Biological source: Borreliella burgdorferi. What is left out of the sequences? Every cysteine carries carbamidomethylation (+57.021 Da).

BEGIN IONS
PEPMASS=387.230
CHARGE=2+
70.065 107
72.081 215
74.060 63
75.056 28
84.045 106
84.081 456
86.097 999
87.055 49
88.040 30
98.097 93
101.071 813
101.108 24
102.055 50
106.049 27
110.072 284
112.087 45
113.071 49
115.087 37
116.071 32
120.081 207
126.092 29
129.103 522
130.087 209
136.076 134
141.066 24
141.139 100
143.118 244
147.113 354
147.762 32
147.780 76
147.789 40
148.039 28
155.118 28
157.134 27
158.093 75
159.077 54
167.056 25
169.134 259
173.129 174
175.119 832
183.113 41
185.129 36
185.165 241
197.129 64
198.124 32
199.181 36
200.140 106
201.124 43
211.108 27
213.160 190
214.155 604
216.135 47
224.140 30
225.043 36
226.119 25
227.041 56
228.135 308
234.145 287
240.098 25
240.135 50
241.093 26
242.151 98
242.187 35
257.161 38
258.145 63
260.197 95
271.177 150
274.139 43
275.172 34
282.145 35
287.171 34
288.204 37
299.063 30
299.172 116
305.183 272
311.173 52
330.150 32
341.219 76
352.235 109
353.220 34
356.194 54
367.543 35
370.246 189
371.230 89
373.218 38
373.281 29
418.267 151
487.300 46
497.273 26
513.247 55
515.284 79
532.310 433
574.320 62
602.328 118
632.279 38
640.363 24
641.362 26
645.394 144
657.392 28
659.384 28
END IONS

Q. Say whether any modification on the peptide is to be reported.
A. Yes. On the peptide: acetylation on the N-terminus.

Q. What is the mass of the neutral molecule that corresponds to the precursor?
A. Mass (neutral) 772.445 Da, computed as (m/z − 1.00728) × 2.

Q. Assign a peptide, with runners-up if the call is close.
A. [+42.0106]-AKNALSK - high

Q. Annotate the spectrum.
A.
84.081: imm. K-NH3
86.097: imm. L/I
87.055: imm. N
101.108: imm. K
129.103: y1-H2O
130.087: y1-NH3
147.113: y1
201.124: y4-NH3²⁺
214.155: a2
216.135: y2-H2O
224.140: b2-H2O
234.145: y2
242.151: b2
258.145: y5-NH3²⁺
299.172: NAL internal
356.194: b3
418.267: y4
515.284: y5-NH3
532.310: y5

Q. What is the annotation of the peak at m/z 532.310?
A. The m/z 532.310 peak is y5, meaning the last 5 residues (NALSK), charge 1+.

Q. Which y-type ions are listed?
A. y1, y2, y4 and y5.

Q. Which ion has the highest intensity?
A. The ion imm. L/I accounts for m/z 86.097: the immonium ion of leucine or isoleucine.